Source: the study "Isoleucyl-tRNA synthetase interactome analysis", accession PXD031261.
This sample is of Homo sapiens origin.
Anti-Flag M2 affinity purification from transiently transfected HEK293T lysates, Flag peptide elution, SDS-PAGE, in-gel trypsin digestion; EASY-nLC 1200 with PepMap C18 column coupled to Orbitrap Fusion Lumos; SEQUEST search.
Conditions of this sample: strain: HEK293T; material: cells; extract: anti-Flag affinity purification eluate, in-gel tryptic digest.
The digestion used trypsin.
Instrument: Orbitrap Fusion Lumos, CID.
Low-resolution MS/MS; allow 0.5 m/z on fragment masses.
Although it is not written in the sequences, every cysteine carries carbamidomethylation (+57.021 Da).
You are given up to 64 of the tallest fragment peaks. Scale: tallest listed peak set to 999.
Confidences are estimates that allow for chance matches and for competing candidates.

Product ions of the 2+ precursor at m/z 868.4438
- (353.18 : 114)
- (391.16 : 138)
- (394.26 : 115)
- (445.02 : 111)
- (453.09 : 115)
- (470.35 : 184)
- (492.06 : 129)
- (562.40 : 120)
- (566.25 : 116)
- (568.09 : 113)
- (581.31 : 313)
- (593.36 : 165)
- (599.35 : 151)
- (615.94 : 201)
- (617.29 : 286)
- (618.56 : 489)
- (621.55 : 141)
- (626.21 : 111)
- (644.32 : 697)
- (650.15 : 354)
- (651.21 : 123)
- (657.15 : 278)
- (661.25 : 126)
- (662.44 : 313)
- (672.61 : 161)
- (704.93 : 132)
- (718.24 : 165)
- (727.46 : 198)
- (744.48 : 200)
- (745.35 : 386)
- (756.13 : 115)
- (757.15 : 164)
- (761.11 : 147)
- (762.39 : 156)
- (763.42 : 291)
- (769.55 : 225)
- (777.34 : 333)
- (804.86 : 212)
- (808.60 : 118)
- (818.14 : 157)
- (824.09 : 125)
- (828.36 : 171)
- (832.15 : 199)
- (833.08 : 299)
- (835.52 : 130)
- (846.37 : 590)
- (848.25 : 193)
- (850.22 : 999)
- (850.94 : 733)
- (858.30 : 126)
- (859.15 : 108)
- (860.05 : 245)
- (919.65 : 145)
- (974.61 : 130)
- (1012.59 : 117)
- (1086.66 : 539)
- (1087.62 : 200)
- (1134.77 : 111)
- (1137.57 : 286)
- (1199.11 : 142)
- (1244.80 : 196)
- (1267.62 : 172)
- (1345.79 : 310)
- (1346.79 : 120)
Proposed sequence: SLIGVEYKPVSATGAED (confidence 0.85)
PTMs: none; Molecular formula: C76H122N18O28; Calculated monoisotopic mass: 1734.8676 Da; Precursor error: +3.1 ppm; Bonds covered: 7 of 16; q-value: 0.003; Species: Homo sapiens; Measured neutral mass: 1734.873 Da; Peptide ends: one end was not made by the enzyme
Matched peaks: b4-H2O = 353.18 | y4 = 391.16 | b5 = 470.35 | b6-H2O = 581.31 | b6 = 599.35 | y7 = 650.15 | y7 isotope = 651.21 | b7-H2O = 744.48 | b7 = 762.39 | y9-H2O = 828.36 | y9 = 846.37 | y10 = 974.61 | b10 = 1086.66 | b10 isotope = 1087.62 | y11 = 1137.57 | b12 = 1244.80 | b13 = 1345.79 | b13 isotope = 1346.79